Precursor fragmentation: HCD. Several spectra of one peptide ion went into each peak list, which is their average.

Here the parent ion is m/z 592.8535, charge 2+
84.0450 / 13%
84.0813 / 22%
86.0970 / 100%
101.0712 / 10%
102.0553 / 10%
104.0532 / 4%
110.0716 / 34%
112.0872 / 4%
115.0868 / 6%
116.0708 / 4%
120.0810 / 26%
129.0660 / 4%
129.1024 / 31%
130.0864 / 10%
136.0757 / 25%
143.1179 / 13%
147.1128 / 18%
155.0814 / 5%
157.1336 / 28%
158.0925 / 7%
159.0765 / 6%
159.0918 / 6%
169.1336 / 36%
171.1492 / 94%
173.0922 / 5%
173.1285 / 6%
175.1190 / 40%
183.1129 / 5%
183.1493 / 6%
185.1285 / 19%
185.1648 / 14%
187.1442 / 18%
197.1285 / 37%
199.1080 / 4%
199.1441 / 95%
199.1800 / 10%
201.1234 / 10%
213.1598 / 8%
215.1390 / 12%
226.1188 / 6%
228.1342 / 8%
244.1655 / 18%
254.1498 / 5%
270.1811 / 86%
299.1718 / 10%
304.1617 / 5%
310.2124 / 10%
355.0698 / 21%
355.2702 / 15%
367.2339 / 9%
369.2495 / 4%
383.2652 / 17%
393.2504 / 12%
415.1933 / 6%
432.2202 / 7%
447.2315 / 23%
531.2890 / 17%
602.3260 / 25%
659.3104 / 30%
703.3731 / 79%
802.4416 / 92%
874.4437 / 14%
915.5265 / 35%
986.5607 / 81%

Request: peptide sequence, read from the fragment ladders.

With m/z 592.8535 and charge 2+, the precursor has a neutral mass of 1183.692 Da.

y series, read from the C-terminus, beginning at water plus a proton (19.018):
y1 175.1190: +156.1012 = R
y2 304.1617: +129.0427 = E
y3 432.2202: +128.0585 = Q
y4 531.2890: +99.0688 = V
y5 602.3260: +71.0370 = A
y6 703.3731: +101.0471 = T
y7 802.4416: +99.0685 = V
y8 915.5265: +113.0849 = L/I
y9 986.5607: +71.0342 = A
From the end of the y ladder to the whole peptide (MH+): 198.14 = tentatively V + V

b series read N-terminus first; origin at a proton (1.007):
b2 199.1441: +198.1368 = tentatively V + V
b3 270.1811: +71.0370 = A
b4 383.2652: +113.0841 = L/I

Putting the steps together: [198.1368 Da]ALVTAVQER. This is not a full sequence. Any L could be I.

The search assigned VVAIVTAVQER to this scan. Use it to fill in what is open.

The gap of 198.1368 is VV, calculated 198.137.
The peptide's calculated mass is 1183.692 Da.

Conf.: 99%
Annotated peaks: [(84.0450, "imm E-H2O"), (86.0970, "imm L/I"), (101.0712, "imm Q"), (102.0553, "imm E"), (112.0872, "imm R-NH3"), (155.0814, "int. TA-H2O"), (157.1336, "int. AI-CO"), (158.0925, "y1-NH3"), (171.1492, "a2"), (173.0922, "int. TA"), (173.1285, "int. VT-CO"), (175.1190, "y1"), (183.1129, "int. VT-H2O"), (185.1285, "int. AI"), (185.1648, "int. IV-CO"), (199.1441, "b2"), (201.1234, "int. VT"), (213.1598, "int. IV"), (228.1342, "int. VQ"), (270.1811, "b3"), (299.1718, "int. AVQ"), (304.1617, "y2"), (355.2702, "a4"), (383.2652, "b4"), (415.1933, "y3-NH3"), (432.2202, "y3"), (531.2890, "y4"), (602.3260, "y5"), (703.3731, "y6"), (802.4416, "y7"), (915.5265, "y8"), (986.5607, "y9")]